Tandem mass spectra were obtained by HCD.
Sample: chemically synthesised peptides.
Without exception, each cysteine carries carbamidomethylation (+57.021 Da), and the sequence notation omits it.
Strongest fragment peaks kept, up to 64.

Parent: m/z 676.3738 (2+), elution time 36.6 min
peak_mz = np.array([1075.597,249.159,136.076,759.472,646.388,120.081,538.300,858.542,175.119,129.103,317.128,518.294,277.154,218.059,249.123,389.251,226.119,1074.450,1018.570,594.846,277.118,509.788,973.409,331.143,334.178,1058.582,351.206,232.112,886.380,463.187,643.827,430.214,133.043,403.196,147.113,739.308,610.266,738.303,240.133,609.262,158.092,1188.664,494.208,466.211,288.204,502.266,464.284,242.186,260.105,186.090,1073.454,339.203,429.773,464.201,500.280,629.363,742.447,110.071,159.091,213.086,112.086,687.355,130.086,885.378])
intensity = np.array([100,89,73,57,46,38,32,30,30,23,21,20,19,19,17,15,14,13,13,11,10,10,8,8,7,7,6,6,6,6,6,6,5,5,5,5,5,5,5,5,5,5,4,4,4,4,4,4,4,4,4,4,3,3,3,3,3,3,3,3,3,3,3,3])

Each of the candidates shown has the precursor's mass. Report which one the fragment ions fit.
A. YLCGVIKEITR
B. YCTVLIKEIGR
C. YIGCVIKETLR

C = YIGCVIKETLR.

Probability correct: 99%
Peak assignments:
112.086	R-17 immonium
133.043	C(cam) immonium
136.076	Y immonium
158.092	y1-17
175.119	y1
218.059	int. GC
232.112	int. CV-28
242.186	int. IK
249.159	a2
260.105	int. CV
277.154	b2
288.204	y2
317.128	int. GCV
331.143	int. IGC
334.178	b3
389.251	y3
429.773	y7(2+)
430.214	int. IGCV
466.211	a4
494.208	b4
500.280	y4-18
509.788	y8(2+)
518.294	y4
538.300	y9(2+)
594.846	y10(2+)
629.363	y5-17
646.388	y5
742.447	y6-17
759.472	y6
858.542	y7
1018.570	y8
1058.582	y9-17
1075.597	y9
1188.664	y10